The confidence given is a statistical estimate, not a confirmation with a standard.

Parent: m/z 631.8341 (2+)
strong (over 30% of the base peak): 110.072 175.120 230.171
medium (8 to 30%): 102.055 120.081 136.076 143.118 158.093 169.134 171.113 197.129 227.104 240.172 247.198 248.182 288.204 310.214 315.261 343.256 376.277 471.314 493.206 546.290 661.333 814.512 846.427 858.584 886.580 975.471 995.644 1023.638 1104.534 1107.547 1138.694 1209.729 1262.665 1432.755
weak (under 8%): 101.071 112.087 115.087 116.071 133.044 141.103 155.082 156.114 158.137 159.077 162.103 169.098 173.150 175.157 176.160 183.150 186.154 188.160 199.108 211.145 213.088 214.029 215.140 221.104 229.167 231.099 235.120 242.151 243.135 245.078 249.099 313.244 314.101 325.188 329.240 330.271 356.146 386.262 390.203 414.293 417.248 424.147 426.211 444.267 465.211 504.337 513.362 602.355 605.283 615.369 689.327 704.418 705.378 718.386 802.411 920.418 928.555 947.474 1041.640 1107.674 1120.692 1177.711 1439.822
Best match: [+229.1629]-LQMDEELR
Certainty: 99%
Elemental formula: C50[13C]4H92N13[15N]O18S
Error: -0.2 ppm
Bonds covered: 7 of 7
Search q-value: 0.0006
Source protein: Genetic suppressor element 1 (GSE1, Q14687)
Protein positions: 331-338
Organism: Homo sapiens
Fragment assignments: {"immonium Q": 101.071, "immonium E": 102.055, "immonium R-NH3": 112.087, "y1-NH3": 158.093, "y1": 175.120, "tag ion": 230.171, "y2": 288.204, "a1": 315.261, "b1": 343.256, "y3": 417.248, "b2": 471.314, "y4": 546.290, "b3": 602.355, "b5": 846.427, "y7": 920.418, "a6": 947.474, "b6": 975.471, "precursor": 1262.665}

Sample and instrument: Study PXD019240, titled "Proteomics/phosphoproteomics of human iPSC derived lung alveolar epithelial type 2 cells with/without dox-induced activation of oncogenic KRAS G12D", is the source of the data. Biological source: Homo sapiens. Experimental condition: strain: iPSC line with NKX2-1 GFP and SFTPC tdTomato reporters; material: iPSC-derived alveolar epithelial type 2 cells; genotype: doxycycline-inducible KRAS G12D in AAVS1; extract: whole proteome; tmt mix: doxycycline vs vehicle. Proteins were subjected to digestion with trypsin. Acquired on Q Exactive HF-X. Fragment m/z values are singly charged equivalents where a charge could be assigned, and as recorded otherwise.